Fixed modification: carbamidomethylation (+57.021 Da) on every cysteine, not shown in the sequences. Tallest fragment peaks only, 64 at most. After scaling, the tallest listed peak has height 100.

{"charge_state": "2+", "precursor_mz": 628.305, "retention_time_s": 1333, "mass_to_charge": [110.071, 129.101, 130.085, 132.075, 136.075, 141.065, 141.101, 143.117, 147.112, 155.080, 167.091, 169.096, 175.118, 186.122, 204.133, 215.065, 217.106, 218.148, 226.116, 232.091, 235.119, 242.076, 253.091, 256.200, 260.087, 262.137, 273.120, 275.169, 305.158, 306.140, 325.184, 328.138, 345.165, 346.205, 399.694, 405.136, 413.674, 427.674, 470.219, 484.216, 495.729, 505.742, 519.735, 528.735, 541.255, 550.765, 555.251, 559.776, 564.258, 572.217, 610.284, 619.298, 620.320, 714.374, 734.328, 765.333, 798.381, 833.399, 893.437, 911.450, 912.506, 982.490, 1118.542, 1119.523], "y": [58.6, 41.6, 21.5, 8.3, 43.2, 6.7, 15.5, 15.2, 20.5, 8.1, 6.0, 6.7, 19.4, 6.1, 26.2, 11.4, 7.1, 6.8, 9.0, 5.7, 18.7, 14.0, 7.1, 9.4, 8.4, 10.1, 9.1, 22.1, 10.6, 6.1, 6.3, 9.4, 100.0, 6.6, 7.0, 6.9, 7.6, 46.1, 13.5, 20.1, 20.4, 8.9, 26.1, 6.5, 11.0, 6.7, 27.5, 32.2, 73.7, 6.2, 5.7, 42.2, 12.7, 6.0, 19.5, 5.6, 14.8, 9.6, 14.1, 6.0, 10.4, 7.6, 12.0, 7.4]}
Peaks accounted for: 147.112 [y1 +K] | 218.148 [y2 +A] | 893.437 [y9] | 1118.542 [y11 +PQ] | 559.776 [y11++] | 235.119 [b2 +HP] | 427.674 [b8++] | 484.216 [b9++ +L] | 519.735 [b10++ +A] | 555.251 [b11++ +A] | 129.101 [y1-H2O] | 130.085 [y1-NH3] | 550.765 [y11-H2O++] | 217.106 [b2-H2O] | 345.165 [b3-H2O] | 619.298 [p-H2O++] | 155.080 [int(PG)] | 226.116 [int(PQ)] | 325.184 [int(PGAV)] | 110.071 [immonium H]
Leading candidate: HPQPGAVELAAK, carrying a calcium ion in place of two protons (+37.947 Da) at an undetermined site, probability 0.90
Protein match: Multifunctional protein CAD (CAD, P27708); Residues: 2025-2036; Taxon: Homo sapiens

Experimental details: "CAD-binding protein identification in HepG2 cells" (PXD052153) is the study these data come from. Material from Homo sapiens was analysed. Sample conditions: strain: HepG2; material: cell lysate; genotype: stable expression of FLAG-tagged CAD; treatment: pull-down with bait FLAG-CAD; extract: anti-FLAG M2 affinity purification, on-bead tryptic digest. Proteins were digested with trypsin. Tandem mass spectra were obtained on Q Exactive by means of HCD fragmentation.